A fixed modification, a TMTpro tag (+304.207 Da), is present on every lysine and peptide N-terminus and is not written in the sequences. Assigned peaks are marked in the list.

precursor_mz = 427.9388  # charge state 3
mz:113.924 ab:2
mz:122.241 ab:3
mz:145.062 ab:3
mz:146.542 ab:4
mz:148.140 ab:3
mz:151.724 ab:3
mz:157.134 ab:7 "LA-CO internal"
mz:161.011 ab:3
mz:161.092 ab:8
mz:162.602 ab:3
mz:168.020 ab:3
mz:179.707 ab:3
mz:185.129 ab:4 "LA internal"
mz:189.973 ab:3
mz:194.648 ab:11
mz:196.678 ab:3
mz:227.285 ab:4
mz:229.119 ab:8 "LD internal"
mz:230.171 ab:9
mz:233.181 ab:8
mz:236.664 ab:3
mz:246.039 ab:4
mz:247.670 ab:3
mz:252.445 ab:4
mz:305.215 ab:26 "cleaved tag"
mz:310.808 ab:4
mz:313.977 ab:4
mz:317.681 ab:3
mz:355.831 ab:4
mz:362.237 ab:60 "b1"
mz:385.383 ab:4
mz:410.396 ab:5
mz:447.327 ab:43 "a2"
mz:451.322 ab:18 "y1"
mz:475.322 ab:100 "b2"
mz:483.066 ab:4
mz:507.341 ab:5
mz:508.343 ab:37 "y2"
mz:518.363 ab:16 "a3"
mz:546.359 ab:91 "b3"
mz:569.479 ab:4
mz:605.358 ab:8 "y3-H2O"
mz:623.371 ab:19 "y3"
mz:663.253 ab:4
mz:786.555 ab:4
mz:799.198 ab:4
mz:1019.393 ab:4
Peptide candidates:
* GLALDGK, probability 85%
* GIALDGK, probability 15%
These differ only by I and L, which have the same mass.
Modified residues: only the fixed ones
Chemical formula: C45[13C]14H102N10[15N]4O16
Calculated mass: 1280.7949 Da
Precursor error: -0.3 ppm
Order taken from the database: none

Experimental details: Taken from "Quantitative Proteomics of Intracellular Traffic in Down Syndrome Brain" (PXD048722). Source organism: Mus musculus. The sample: strain: Ts65Dn x B6C3F1 offspring; material: cerebral cortex synaptic fraction; extract: Triton-insoluble synaptic fraction. Proteins were cut into peptides with trypsin. MS instrument: Orbitrap Fusion.